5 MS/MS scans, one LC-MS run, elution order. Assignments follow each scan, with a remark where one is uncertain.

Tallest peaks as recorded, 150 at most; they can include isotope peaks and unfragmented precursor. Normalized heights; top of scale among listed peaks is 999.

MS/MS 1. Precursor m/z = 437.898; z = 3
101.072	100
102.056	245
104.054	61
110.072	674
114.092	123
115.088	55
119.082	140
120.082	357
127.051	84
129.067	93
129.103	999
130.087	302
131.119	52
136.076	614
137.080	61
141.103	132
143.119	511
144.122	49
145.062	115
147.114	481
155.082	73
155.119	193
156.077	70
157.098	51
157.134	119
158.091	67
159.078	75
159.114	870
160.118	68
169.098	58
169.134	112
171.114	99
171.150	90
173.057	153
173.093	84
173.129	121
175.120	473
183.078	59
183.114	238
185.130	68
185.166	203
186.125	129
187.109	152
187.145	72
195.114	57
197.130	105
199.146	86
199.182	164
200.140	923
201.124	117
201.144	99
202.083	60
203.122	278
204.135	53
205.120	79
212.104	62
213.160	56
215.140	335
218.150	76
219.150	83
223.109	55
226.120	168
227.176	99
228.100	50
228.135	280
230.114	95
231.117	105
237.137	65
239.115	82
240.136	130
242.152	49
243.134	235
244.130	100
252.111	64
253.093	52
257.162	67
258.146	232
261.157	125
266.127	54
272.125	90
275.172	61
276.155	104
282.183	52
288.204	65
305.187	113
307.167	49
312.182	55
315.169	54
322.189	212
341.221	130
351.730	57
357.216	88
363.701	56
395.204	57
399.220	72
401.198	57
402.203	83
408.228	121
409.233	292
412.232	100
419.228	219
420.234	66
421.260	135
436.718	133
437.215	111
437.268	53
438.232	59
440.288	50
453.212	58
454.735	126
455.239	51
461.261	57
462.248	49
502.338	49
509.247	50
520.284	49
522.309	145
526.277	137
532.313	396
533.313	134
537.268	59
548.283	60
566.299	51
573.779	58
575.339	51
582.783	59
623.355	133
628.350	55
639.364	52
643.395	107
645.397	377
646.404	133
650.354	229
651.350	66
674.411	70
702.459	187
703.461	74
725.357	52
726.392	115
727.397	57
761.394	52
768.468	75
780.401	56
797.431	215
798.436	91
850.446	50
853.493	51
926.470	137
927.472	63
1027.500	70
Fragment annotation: [(101.072, "Q immonium"), (102.056, "E immonium"), (110.072, "H immonium"), (129.103, "y1-H2O"), (130.087, "y1-NH3"), (145.062, "a2"), (147.114, "y1"), (173.057, "b2"), (244.130, "a3"), (257.162, "y2-H2O"), (258.146, "y2-NH3"), (272.125, "b3"), (275.172, "y2"), (363.701, "y6^2"), (395.204, "y3-NH3"), (399.220, "y7^2"), (412.232, "y3"), (454.735, "y8-H2O^2"), (455.239, "y8-H2O^2 isotope"), (509.247, "y4-NH3"), (520.284, "y9^2"), (526.277, "y4"), (573.779, "b11-H2O^2"), (582.783, "b11^2"), (639.364, "y5"), (726.392, "y6"), (727.397, "y6 isotope"), (780.401, "y7-NH3"), (797.431, "y7"), (798.436, "y7 isotope"), (926.470, "y8"), (927.472, "y8 isotope")]
Potential peptides: {"DGVIEASINHQK via the M+1 peak": 0.99}
PTMs: none | Intensity explained: 25% | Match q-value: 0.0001 | Residues the ladder does not order: D1-G2

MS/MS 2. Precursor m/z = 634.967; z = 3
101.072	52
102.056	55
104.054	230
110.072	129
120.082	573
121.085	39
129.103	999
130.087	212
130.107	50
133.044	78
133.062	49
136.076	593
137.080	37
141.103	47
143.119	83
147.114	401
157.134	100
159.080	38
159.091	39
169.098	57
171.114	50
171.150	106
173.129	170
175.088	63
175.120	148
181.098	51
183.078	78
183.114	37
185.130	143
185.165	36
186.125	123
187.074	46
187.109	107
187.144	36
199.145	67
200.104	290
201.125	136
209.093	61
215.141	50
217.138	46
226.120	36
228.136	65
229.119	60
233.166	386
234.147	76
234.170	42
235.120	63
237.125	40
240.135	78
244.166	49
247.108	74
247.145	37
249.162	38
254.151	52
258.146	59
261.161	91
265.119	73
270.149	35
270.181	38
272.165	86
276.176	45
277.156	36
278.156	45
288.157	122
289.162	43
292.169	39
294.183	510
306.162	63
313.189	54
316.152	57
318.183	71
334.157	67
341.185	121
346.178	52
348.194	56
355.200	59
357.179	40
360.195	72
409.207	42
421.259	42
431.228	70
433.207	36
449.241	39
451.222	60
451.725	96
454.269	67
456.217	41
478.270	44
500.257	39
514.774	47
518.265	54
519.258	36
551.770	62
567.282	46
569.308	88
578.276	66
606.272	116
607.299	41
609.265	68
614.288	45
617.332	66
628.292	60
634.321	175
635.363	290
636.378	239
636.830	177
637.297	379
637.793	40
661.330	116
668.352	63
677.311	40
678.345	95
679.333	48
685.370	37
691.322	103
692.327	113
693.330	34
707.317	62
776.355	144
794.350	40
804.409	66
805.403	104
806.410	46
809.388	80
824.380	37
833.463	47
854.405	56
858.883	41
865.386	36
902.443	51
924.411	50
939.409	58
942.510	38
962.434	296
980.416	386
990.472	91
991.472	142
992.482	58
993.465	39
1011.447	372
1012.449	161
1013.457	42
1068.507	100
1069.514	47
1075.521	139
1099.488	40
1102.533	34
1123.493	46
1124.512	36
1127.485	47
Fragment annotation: [(101.072, "Q immonium"), (102.056, "E immonium"), (120.082, "F immonium"), (121.085, "F immonium isotope"), (129.103, "y1-H2O"), (130.087, "y1-NH3"), (130.107, "y1-H2O isotope"), (136.076, "Y immonium"), (137.080, "Y immonium isotope"), (141.103, "b3-H2O^2"), (147.114, "y1"), (169.098, "b2-NH3"), (186.125, "b2"), (258.146, "y2-H2O"), (606.272, "y5"), (677.311, "y6"), (692.327, "b12^2"), (824.380, "y7"), (858.883, "y14^2"), (939.409, "y8")]
Potential peptides: {"GKLDEEYKDFASDQEK via the M+1 peak": 0.60}

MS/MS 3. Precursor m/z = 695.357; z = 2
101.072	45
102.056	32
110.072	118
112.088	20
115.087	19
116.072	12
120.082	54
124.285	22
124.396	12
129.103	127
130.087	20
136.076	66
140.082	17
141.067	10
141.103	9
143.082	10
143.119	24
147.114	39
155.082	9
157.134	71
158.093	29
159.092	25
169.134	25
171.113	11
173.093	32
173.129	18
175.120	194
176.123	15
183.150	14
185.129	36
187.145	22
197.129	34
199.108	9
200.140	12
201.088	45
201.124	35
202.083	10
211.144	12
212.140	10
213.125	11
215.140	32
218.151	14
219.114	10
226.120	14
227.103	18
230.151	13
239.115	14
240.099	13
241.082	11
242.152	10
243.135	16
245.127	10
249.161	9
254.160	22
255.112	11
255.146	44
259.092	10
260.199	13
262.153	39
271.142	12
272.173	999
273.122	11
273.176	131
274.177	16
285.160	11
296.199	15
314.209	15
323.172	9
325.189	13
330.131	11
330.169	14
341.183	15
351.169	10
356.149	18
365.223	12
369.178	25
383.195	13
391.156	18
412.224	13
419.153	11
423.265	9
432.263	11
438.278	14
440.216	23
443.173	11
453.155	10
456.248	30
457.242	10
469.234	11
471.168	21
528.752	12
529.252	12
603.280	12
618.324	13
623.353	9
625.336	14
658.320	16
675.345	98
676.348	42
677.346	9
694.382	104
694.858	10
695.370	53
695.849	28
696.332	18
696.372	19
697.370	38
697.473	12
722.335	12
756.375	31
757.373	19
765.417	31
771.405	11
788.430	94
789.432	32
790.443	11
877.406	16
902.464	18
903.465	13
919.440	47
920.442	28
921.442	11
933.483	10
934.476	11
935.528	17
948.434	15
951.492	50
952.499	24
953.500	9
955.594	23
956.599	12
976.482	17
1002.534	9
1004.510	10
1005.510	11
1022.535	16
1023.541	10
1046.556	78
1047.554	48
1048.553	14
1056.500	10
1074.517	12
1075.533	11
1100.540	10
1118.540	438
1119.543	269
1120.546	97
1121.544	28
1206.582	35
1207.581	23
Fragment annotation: nothing assigned
Potential peptides: unidentified

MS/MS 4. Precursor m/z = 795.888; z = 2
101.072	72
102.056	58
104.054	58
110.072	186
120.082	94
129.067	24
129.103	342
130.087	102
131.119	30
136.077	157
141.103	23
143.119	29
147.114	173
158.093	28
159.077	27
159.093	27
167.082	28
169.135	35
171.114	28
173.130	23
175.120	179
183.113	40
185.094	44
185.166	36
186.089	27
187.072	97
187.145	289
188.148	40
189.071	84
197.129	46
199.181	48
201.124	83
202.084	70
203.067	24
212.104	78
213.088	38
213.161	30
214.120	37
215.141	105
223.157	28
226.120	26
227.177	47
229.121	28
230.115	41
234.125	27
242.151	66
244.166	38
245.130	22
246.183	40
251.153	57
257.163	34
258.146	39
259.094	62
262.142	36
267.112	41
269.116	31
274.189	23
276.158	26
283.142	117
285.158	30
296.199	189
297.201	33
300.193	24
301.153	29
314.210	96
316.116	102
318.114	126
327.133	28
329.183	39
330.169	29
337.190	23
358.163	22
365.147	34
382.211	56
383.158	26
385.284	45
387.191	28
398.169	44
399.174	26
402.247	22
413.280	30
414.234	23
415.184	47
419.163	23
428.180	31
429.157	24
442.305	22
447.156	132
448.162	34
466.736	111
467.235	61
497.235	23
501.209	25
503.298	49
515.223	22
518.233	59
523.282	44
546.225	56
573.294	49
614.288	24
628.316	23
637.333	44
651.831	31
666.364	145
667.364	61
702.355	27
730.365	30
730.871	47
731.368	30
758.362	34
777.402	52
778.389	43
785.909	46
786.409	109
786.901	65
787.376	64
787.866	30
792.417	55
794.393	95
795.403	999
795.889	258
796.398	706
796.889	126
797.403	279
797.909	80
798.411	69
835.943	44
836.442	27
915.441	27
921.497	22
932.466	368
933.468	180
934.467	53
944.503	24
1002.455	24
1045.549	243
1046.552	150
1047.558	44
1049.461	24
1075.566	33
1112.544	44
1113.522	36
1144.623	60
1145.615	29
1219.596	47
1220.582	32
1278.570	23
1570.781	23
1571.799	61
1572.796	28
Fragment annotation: [(101.072, "Q immonium"), (102.056, "E immonium"), (104.054, "M immonium"), (110.072, "H immonium"), (136.077, "Y immonium"), (158.093, "y1-NH3"), (175.120, "y1"), (189.071, "b2"), (257.163, "y2-NH3"), (274.189, "y2"), (316.116, "int(GEE)"), (318.114, "b3"), (329.183, "int(TQV)"), (358.163, "int(EEV)"), (402.247, "y3"), (415.184, "int(GEEV)"), (419.163, "a4"), (447.156, "b4"), (448.162, "b4 isotope"), (466.736, "y7^2"), (467.235, "y7^2 isotope"), (503.298, "y4"), (518.233, "a5"), (523.282, "y8^2"), (546.225, "b5"), (637.333, "y10^2"), (666.364, "y5"), (667.364, "y5 isotope"), (730.365, "y12^2"), (730.871, "y12^2 isotope"), (731.368, "y12^2 2nd isotope"), (777.402, "y6-H2O"), (787.376, "precursor-NH3^2"), (795.889, "precursor^2"), (915.441, "y7-NH3"), (932.466, "y7"), (933.468, "y7 isotope"), (934.467, "y7 2nd isotope"), (1045.549, "y8"), (1046.552, "y8 isotope"), (1047.558, "y8 2nd isotope"), (1144.623, "y9")]
Potential peptides: {"MGEEVLHEYTQVR": 0.99}
PTMs: none | Intensity explained: 34% | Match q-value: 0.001 | Peptide ends: one end was not made by the enzyme | Residues the ladder does not order: H7-E8

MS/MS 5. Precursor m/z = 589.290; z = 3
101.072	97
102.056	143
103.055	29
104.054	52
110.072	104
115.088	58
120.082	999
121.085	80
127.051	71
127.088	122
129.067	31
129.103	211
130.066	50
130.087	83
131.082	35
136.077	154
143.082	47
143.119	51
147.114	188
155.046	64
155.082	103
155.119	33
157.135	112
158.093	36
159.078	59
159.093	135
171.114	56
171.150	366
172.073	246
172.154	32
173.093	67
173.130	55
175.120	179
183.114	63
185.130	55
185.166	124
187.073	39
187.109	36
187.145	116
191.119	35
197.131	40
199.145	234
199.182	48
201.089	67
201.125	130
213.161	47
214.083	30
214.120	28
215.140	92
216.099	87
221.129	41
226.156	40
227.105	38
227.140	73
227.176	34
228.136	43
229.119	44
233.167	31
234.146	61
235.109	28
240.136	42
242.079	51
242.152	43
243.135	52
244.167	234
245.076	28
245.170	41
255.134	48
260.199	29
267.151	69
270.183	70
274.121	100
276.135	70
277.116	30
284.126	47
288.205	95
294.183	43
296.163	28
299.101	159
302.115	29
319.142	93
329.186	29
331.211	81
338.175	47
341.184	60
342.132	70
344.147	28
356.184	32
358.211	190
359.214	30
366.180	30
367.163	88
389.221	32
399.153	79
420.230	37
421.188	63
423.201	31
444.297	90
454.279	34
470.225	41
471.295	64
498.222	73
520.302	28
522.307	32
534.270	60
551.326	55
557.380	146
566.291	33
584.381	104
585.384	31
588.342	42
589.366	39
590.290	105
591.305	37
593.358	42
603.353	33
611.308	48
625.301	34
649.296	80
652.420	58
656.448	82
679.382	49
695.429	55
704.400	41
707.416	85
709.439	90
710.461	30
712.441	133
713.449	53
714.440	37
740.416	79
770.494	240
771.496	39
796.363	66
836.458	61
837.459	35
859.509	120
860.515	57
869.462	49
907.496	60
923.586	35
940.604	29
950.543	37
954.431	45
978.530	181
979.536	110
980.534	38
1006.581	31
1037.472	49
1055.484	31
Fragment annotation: [(102.056, "E immonium"), (120.082, "F immonium"), (121.085, "F immonium isotope"), (127.088, "a2"), (129.103, "y1-H2O"), (130.087, "y1-NH3"), (147.114, "y1"), (155.082, "b2"), (159.093, "W immonium"), (234.146, "y2"), (284.126, "b3"), (342.132, "int(PED)"), (344.147, "int(EDV)"), (399.153, "b4"), (420.230, "y3"), (470.225, "a5"), (498.222, "b5"), (534.270, "y4"), (611.308, "b6"), (649.296, "y5"), (796.363, "y6"), (954.431, "y8"), (1037.472, "y9-H2O"), (1055.484, "y9")]
Potential peptides: {"GPEDVIVTGTFDNWSK via the M+1 peak": 0.99}
PTMs: none | Intensity explained: 25% | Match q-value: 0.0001 | Residues the ladder does not order: G1-P2, G9-T10

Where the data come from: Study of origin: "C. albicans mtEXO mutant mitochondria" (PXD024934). Sample: Candida albicans. Isolated mitochondria; filter-aided sample preparation with trypsin digestion on 30 kDa spin filters; LC-MS/MS on an LTQ Orbitrap Elite. Protease used: trypsin. The mass spectrometer used was LTQ Orbitrap Elite, with HCD as the fragmentation method.